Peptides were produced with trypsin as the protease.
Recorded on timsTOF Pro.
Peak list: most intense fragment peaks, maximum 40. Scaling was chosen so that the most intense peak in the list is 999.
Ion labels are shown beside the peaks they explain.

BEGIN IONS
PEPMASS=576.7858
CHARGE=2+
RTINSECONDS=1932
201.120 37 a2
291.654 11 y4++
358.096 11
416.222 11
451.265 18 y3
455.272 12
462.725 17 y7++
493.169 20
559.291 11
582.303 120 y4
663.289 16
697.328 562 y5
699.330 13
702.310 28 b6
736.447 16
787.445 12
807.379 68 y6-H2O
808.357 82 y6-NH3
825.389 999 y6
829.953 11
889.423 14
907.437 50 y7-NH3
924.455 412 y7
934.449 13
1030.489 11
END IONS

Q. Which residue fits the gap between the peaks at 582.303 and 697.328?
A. The gap amounts to 115.025; the matching residue is aspartate (D) at residue mass 115.027.

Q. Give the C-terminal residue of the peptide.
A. Arginine, R.

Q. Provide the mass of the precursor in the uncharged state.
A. Multiplying (m/z − 1.00728) by 2 gives a neutral mass of 1151.557 Da.

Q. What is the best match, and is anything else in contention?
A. DLVQDMYLR [very strong, 99%]

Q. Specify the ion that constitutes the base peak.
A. Ion y6 is the peak at m/z 825.389: the last 6 residues (QDMYLR), charge 1+.

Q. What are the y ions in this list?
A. y3, y4, y5, y6 and y7.

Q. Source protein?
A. Uncharacterized protein (PDIGIT_LOCUS13216, A0A9W4UTH9), residues 39 to 47.